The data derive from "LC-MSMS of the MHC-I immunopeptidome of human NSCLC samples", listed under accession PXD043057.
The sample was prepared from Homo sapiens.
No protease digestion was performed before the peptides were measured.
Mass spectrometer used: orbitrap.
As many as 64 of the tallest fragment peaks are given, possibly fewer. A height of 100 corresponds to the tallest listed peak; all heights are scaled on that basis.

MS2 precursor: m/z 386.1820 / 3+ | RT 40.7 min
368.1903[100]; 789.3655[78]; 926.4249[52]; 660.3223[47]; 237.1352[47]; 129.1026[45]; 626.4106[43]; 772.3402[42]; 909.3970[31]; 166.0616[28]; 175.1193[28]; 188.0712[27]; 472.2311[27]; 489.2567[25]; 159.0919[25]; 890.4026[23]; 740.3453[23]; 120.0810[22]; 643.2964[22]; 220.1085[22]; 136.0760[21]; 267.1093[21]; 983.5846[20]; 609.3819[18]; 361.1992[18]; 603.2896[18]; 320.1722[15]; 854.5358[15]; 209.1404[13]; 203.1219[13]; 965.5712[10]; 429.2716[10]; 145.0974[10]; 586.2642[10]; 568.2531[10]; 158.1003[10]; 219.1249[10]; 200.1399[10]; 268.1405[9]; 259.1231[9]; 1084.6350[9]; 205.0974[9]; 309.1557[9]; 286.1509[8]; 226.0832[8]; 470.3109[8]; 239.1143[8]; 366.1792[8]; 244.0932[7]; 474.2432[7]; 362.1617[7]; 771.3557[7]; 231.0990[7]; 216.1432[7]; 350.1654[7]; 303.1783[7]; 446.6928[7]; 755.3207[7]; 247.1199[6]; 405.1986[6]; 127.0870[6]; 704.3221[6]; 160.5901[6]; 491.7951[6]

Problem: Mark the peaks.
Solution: 205.0974 is y1; 361.1992 is y2; 489.2567 is y3; 660.3223 is y5; 789.3655 is y6; 926.4249 is y7; 472.2311 is y3-NH3; 643.2964 is y5-NH3; 771.3557 is y6-H2O; 772.3402 is y6-NH3; 909.3970 is y7-NH3; 350.1654 is b3-H2O; 203.1219 is a2; 366.1792 is VHE internal; 159.0919 is imm W

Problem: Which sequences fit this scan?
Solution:
- MVHEGNQRW (very strong, 99%)

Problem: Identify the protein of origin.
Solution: Nesprin-1 (SYNE1, Q8NF91), residues 8081 to 8089 (not unique: other genes encoding it, 1).

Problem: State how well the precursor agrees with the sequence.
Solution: From the calculated m/z, 386.1821, an error of -0.2 ppm follows.

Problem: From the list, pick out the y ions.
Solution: y1, y2, y3, y5, y6 and y7.

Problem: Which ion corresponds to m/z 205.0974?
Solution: At m/z 205.0974: y1, corresponding to the last residue (W), charge 1+.